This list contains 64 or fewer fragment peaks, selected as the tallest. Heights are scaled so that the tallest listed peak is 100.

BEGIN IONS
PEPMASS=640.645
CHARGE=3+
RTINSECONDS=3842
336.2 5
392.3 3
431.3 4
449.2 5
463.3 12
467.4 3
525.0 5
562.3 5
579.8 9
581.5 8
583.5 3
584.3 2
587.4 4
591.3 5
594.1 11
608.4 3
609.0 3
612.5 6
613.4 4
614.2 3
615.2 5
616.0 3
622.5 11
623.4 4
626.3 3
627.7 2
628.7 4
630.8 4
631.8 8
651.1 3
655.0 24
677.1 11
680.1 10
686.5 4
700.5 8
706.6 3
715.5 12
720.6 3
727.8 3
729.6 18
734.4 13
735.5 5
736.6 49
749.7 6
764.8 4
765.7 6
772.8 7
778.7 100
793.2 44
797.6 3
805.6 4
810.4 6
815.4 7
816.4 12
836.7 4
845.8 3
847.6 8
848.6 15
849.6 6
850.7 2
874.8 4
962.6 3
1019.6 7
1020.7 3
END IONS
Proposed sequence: DGYLYFLDKAGDVAC(+71.04)AK, 99%
Molecular formula: C87H130N20O27S; Bonds covered: 12 of 16; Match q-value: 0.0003; Measured neutral mass: 1918.913 Da; Order not fixed by the main ion series: D1-Y3, C15-K17
Fragment matches: [(736.6, "y13^2+"), (793.2, "y14^2+"), (655.0, "y12^2+"), (729.6, "b13^2+"), (734.4, "y7"), (463.3, "y4"), (622.5, "b11^2+"), (677.1, "y6"), (594.1, "b10^2+"), (680.1, "b12^2+"), (581.5, "y11^2+"), (525.0, "y10^2+"), (336.2, "b3"), (562.3, "y5"), (449.2, "b4"), (735.5, "y7 iso1"), (805.6, "y8"), (467.4, "y9^2+"), (392.3, "y3")]

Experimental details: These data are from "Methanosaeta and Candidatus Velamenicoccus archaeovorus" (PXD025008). Recorded for this sample: run type: fraction series; organism: Methanosaeta and Candidatus Velamenicoccus archaeovorus (enrichment culture); material: cells; medium: methanogenic medium with limonene as carbon source; fraction: gel slice 10. The digestion used trypsin. MS instrument: LTQ Orbitrap Velos | fragmentation: CID. Fragment m/z values are accurate only to about 0.5.